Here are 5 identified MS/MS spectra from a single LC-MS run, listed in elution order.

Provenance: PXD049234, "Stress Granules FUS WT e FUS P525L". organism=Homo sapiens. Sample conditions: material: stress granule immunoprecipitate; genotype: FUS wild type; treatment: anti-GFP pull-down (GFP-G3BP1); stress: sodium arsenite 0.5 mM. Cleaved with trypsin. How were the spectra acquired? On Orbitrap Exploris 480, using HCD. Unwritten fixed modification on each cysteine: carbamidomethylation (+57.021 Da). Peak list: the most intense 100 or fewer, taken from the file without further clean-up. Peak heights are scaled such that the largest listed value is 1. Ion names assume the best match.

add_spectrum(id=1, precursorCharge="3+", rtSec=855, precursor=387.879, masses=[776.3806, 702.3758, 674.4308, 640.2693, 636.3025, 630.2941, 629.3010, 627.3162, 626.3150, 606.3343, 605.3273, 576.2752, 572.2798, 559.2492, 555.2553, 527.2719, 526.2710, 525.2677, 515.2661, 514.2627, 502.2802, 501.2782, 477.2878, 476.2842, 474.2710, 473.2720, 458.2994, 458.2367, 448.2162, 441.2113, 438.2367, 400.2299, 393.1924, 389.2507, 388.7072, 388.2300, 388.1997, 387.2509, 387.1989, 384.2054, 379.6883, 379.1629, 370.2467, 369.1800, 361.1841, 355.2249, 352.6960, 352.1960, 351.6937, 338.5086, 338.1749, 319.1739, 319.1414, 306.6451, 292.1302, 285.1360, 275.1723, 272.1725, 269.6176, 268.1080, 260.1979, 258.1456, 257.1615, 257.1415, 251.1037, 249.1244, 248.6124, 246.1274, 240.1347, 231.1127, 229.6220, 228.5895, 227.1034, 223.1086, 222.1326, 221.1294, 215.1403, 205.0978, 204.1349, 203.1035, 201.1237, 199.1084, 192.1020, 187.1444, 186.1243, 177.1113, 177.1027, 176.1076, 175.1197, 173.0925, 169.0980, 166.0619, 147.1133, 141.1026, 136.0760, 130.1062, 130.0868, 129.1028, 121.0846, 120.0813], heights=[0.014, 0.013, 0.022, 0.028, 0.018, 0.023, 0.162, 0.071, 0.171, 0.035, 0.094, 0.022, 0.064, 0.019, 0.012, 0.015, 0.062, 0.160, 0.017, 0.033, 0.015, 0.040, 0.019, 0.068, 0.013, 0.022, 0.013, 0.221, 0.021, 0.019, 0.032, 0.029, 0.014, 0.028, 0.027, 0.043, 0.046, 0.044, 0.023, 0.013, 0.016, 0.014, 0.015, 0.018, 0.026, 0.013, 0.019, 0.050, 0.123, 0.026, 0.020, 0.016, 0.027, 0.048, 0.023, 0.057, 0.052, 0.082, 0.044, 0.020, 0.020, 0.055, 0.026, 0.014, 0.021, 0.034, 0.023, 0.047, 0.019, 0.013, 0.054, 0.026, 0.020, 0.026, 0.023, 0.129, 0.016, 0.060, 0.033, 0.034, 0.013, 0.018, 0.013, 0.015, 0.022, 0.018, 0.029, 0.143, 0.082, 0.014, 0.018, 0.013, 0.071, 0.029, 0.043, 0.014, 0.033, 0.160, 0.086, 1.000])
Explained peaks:
m/z 175.1197: y1 +R
m/z 319.1739: y3 +SG
m/z 448.2162: y4 +E
m/z 576.2752: y5 +Q
m/z 473.2720: b5
m/z 559.2492: y5-NH3
m/z 199.1084: b2-NH3
m/z 474.2710: b5 M+1
What it could be:
1. KSGVTIQESGR (confidence 90%)
Mods: none
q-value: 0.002
Protein match: Isoform 2 of Synaptopodin-2 (SYNPO2, Q9UMS6-2)
Taxon: Homo sapiens
Order not shown by the fragments: K1-T5, S9-G10
Likely interfering peptide: FGNPGER, charge 2, m/z 388.69; its peaks: b2 205.0978, b3 319.1414, y3 361.1841, y4 458.2367, y5 572.2798, y6 629.3010

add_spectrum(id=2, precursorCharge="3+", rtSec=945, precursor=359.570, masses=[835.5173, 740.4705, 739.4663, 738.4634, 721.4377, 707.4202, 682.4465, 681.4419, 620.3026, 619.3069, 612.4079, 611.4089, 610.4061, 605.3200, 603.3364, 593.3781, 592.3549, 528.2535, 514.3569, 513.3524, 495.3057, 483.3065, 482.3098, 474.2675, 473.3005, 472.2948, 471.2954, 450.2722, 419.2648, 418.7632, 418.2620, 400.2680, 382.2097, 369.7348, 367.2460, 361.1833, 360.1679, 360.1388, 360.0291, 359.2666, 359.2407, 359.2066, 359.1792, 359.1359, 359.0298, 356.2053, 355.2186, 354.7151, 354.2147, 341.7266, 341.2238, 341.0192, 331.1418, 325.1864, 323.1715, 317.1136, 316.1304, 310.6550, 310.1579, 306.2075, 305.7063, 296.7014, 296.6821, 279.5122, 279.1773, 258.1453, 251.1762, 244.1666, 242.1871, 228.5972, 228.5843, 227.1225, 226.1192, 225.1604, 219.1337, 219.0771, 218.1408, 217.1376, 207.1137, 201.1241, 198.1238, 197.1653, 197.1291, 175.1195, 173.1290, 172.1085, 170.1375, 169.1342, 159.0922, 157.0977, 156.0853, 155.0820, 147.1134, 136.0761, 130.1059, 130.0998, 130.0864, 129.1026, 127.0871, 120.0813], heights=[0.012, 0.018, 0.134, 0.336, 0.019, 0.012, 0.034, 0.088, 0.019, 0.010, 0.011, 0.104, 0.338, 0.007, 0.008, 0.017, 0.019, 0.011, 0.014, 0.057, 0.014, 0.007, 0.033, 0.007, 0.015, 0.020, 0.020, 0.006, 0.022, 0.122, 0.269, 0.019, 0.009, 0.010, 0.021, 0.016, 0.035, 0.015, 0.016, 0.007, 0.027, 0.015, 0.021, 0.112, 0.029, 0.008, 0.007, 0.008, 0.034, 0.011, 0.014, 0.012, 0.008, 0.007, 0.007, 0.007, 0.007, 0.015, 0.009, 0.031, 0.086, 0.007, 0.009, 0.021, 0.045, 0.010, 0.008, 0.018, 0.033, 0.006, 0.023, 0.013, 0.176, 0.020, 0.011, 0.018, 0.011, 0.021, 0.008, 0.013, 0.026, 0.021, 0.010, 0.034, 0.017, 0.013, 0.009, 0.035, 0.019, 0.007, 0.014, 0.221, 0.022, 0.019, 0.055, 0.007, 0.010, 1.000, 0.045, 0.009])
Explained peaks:
m/z 147.1134: y1 +K
m/z 244.1666: y2 +P
m/z 400.2680: y3 +R
m/z 513.3524: y4 +L
m/z 610.4061: y5 +P
m/z 305.7063: y5^2
m/z 681.4419: y6 +A
m/z 341.2238: y6^2
m/z 738.4634: y7 +G
m/z 369.7348: y7^2
m/z 835.5173: y8 +P
m/z 418.2620: y8^2
m/z 279.1773: y8^3
m/z 482.3098: y9^2 +K
m/z 242.1871: b2 +LK
m/z 129.1026: y1-H2O
m/z 130.0864: y1-NH3
m/z 593.3781: y5-NH3
m/z 721.4377: y7-NH3
m/z 225.1604: b2-NH3
m/z 450.2722: b5-NH3
m/z 127.0871: int(PG-CO)
m/z 155.0820: int(PG)
m/z 226.1192: int(PGA)
m/z 323.1715: int(PGAP)
m/z 354.2147: int(KPGA)
m/z 367.2460: int(PLR)
m/z 592.3549: int(PGAPLR)
m/z 130.1059: y1-H2O M+1
m/z 156.0853: int(PG) M+1
m/z 227.1225: int(PGA) M+1
m/z 279.5122: y8^3 M+1
m/z 306.2075: y5^2 M+1
m/z 341.7266: y6^2 M+1
m/z 355.2186: int(KPGA) M+1
m/z 418.7632: y8^2 M+1
m/z 419.2648: y8^2 M+2
m/z 514.3569: y4 M+1
m/z 611.4089: y5 M+1
m/z 612.4079: y5 M+2
m/z 682.4465: y6 M+1
m/z 739.4663: y7 M+1
m/z 740.4705: y7 M+2
What it could be:
1. LKPGAPLRPK (confidence 99%)
Mods: none
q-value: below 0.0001
Protein match: Filamin-A (FLNA, P21333)
Taxon: Homo sapiens
Order not shown by the fragments: none

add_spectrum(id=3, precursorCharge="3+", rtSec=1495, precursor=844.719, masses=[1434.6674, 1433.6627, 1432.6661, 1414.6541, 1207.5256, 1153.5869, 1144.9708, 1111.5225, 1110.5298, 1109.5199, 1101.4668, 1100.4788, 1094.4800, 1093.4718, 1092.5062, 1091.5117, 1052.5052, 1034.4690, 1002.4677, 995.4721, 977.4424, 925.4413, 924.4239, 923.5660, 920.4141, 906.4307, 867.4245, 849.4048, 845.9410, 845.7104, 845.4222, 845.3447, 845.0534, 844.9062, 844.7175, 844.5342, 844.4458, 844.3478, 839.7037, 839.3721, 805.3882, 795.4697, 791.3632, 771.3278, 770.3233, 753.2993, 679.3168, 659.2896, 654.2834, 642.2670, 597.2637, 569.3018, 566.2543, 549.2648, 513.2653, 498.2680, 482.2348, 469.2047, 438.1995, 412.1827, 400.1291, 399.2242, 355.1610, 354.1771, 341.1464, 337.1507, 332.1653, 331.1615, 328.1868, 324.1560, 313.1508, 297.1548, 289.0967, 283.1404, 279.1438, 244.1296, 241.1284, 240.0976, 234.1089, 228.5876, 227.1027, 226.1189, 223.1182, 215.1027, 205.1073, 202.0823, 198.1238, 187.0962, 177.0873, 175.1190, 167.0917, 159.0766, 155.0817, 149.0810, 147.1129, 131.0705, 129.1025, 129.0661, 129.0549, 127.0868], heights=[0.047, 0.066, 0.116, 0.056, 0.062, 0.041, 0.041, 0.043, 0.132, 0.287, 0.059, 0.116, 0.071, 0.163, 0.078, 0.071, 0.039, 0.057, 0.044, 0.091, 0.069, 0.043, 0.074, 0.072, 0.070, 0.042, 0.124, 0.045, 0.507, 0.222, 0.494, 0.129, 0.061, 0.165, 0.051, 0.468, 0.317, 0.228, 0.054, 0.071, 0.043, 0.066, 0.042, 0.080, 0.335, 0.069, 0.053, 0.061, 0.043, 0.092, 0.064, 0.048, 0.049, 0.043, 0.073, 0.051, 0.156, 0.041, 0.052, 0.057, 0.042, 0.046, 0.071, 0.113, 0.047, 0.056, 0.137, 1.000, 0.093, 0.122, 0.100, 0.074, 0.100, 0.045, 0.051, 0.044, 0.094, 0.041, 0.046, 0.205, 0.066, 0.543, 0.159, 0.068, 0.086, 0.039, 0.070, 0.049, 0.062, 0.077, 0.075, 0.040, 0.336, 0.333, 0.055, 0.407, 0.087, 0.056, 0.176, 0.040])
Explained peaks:
m/z 177.0873: y2 +AS
m/z 234.1089: y3 +G
m/z 331.1615: y4 +P
m/z 1100.4788: y10
m/z 215.1027: b2 +VD
m/z 328.1868: b3 +L
m/z 399.2242: b4 +A
m/z 513.2653: b6 +GG
m/z 867.4245: b9 +PEQ
m/z 995.4721: b11 +GA
m/z 1052.5052: b12 +G
m/z 1109.5199: b13 +G
m/z 1432.6661: b16 +PPE
m/z 159.0766: y2-H2O
m/z 313.1508: y4-H2O
m/z 849.4048: b9-H2O
m/z 906.4307: b10-H2O
m/z 1091.5117: b13-H2O
m/z 1092.5062: b13-NH3
m/z 1414.6541: b16-H2O
m/z 844.7175: precursor^3
m/z 226.1189: int(PGA)
m/z 283.1404: int(QPG)
m/z 324.1560: int(PPE)
m/z 337.1507: int(PEQ-H2O)
m/z 341.1464: int(GGPE)
m/z 354.1771: int(PQQ)
m/z 355.1610: int(PEQ)
m/z 412.1827: int(GPEQ)
m/z 482.2348: int(PQQQ)
m/z 549.2648: int(PPEPQ)
m/z 642.2670: int(PQQQC)
m/z 770.3233: int(PQQQCQ)
m/z 332.1653: y4 M+1
m/z 771.3278: int(PQQQCQ) M+1
m/z 845.0534: precursor^3 M+1
m/z 1110.5298: b13 M+1
m/z 1433.6627: b16 M+1
m/z 1434.6674: b16 M+2
What it could be:
1. VDLAGGPEQGAGGPPEPQQQCQPGAS (confidence 99%)
Mods: only the fixed ones
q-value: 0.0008
Protein match: G-protein-signaling modulator 1 (GPSM1, Q86YR5)
Taxon: Homo sapiens
Order not shown by the fragments: V1-D2, P7-Q9, G10-A11, P14-E16, P17-Q22, A25-S26

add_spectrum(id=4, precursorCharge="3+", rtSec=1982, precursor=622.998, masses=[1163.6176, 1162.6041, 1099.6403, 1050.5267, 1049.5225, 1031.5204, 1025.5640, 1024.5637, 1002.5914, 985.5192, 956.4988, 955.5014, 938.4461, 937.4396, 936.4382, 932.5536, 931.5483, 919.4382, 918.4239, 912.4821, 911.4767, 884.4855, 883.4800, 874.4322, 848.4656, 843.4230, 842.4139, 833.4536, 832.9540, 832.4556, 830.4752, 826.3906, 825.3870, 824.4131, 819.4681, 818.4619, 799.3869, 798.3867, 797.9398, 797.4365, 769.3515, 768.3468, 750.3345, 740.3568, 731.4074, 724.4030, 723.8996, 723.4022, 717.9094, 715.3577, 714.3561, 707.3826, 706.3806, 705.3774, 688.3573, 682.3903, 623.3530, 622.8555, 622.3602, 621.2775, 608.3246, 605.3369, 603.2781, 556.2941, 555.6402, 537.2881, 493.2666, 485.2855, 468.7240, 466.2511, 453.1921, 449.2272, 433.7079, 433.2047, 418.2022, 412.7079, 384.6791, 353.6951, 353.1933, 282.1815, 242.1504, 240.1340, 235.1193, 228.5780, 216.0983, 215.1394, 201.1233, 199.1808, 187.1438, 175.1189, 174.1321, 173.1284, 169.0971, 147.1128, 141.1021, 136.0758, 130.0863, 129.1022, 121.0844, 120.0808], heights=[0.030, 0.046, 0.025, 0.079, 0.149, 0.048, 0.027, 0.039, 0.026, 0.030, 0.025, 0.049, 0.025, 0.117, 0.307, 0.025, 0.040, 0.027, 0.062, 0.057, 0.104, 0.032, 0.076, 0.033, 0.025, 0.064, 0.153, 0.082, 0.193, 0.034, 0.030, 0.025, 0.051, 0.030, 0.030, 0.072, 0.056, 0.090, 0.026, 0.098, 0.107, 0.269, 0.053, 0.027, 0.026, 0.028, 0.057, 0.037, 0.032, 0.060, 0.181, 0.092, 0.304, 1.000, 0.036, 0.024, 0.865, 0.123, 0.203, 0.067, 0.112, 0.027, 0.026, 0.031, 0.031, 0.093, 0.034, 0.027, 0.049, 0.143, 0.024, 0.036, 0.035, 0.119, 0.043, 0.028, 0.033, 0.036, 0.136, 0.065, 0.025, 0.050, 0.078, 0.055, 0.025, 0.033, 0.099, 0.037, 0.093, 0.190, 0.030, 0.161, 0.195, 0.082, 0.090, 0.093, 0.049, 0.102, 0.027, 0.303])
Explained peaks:
m/z 175.1189: y1 +R
m/z 466.2511: y4 +PGH
m/z 537.2881: y5 +A
m/z 608.3246: y6 +A
m/z 705.3774: y7 +P
m/z 353.1933: y7^2
m/z 818.4619: y8 +L
m/z 931.5483: y9 +L
m/z 1002.5914: y10 +A
m/z 1099.6403: y11 +P
m/z 235.1193: b2 +HP
m/z 453.1921: b4 +SM
m/z 621.2775: b6 +PA
m/z 768.3468: b7 +F
m/z 384.6791: b7^2
m/z 433.2047: b8^2 +P
m/z 936.4382: b9 +A
m/z 468.7240: b9^2
m/z 1049.5225: b10 +L
m/z 1162.6041: b11 +L
m/z 449.2272: y4-NH3
m/z 688.3573: y7-NH3
m/z 603.2781: b6-H2O
m/z 750.3345: b7-H2O
m/z 918.4239: b9-H2O
m/z 1031.5204: b10-H2O
m/z 740.3568: a7
m/z 141.1021: int(PA-CO)
m/z 169.0971: int(PA)
m/z 240.1340: int(PAA)
m/z 282.1815: int(PAL)
m/z 120.0808: immonium F
m/z 121.0844: immonium F M+1
m/z 353.6951: y7^2 M+1
m/z 433.7079: b8^2 M+1
m/z 706.3806: y7 M+1
m/z 707.3826: y7 M+2
m/z 769.3515: b7 M+1
m/z 819.4681: y8 M+1
m/z 932.5536: y9 M+1
m/z 937.4396: b9 M+1
m/z 938.4461: b9 M+2
m/z 1050.5267: b10 M+1
m/z 1163.6176: b11 M+1
What it could be:
1. HPSMPAFPALLPAAPGHR (confidence 99%)
Mods: none
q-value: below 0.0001
Protein match: Nck-associated protein 5-like (NCKAP5L, Q9HCH0)
Taxon: Homo sapiens
Order not shown by the fragments: H1-P2, S3-M4, P5-A6, P15-H17

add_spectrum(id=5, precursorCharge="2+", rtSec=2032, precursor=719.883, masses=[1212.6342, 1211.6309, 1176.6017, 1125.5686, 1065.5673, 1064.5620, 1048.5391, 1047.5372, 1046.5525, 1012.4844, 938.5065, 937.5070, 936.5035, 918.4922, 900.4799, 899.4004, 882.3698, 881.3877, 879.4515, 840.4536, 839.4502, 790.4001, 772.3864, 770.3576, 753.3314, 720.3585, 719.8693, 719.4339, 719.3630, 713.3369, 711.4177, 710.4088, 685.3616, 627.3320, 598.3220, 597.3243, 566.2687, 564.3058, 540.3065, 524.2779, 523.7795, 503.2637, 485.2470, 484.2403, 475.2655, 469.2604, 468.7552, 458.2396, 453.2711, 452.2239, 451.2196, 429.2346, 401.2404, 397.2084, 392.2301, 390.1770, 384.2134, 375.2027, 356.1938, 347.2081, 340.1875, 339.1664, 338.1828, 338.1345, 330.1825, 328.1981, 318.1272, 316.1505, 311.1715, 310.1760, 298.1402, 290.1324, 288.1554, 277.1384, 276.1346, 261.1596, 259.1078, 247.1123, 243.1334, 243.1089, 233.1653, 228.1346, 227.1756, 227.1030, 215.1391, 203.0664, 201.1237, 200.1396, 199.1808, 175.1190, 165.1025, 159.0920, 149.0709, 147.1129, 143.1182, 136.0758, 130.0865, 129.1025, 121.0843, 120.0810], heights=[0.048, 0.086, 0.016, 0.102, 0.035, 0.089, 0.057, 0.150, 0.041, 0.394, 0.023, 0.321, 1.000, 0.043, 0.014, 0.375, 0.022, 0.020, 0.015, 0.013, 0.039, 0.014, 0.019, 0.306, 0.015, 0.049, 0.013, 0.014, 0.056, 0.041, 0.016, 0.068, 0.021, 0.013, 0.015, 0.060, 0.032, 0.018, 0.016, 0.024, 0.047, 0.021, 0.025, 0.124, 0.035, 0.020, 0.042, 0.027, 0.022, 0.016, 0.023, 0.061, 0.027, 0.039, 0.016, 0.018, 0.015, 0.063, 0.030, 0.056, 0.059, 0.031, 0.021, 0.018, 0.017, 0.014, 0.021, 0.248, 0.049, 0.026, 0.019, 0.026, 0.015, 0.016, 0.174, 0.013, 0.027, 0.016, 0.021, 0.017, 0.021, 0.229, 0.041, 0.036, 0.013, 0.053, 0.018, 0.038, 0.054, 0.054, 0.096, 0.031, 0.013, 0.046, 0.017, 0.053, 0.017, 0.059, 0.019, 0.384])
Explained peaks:
m/z 147.1129: y1 +K
m/z 310.1760: y2 +Y
m/z 397.2084: y3 +S
m/z 484.2403: y4 +S
m/z 597.3243: y5 +L
m/z 710.4088: y6 +L
m/z 839.4502: y7 +E
m/z 936.5035: y8 +P
m/z 468.7552: y8^2
m/z 1064.5620: y9 +Q
m/z 1211.6309: y10 +F
m/z 228.1346: b3 +GGI
m/z 375.2027: b4 +F
m/z 503.2637: b5 +Q
m/z 129.1025: y1-H2O
m/z 130.0865: y1-NH3
m/z 918.4922: y8-H2O
m/z 1046.5525: y9-H2O
m/z 1047.5372: y9-NH3
m/z 523.7795: y9-H2O^2
m/z 200.1396: a3
m/z 347.2081: a4
m/z 475.2655: a5
m/z 199.1808: int(LL-CO)
m/z 201.1237: int(LS)
m/z 215.1391: int(EL-CO)
m/z 227.1030: int(PE)
m/z 227.1756: int(LL)
m/z 233.1653: int(IF-CO)
m/z 243.1334: int(EL)
m/z 261.1596: int(IF)
m/z 276.1346: int(FQ)
m/z 288.1554: int(LSS)
m/z 338.1345: int(SSY)
m/z 340.1875: int(PEL)
m/z 401.2404: int(LLSS)
m/z 451.2196: int(LSSY)
m/z 453.2711: int(PELL)
m/z 540.3065: int(PELLS)
m/z 627.3320: int(PELLSS)
m/z 120.0810: immonium F
m/z 136.0758: immonium Y
m/z 121.0843: immonium F M+1
m/z 277.1384: int(FQ) M+1
m/z 469.2604: y8^2 M+1
m/z 485.2470: y4 M+1
m/z 524.2779: y9-H2O^2 M+1
m/z 598.3220: y5 M+1
m/z 711.4177: y6 M+1
m/z 840.4536: y7 M+1
m/z 937.5070: y8 M+1
m/z 938.5065: y8 M+2
m/z 1048.5391: y9-NH3 M+1
m/z 1065.5673: y9 M+1
m/z 1212.6342: y10 M+1
What it could be:
1. GGIFQPELLSSYK (confidence 99%)
Mods: none
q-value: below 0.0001
Protein match: Unhealthy ribosome biogenesis protein 2 homolog (URB2, Q14146)
Taxon: Homo sapiens
Order not shown by the fragments: G1-I3
Likely interfering peptide: SDLLLEGFNNYR, charge 2, m/z 720.86; its peaks: y1 175.1190, b2 203.0664, b3 316.1505, y2 338.1828, b4 429.2346, y3 452.2239, y4 566.2687, y5 713.3369, y6 770.3576, y7 899.4004, y8 1012.4844, y9 1125.5686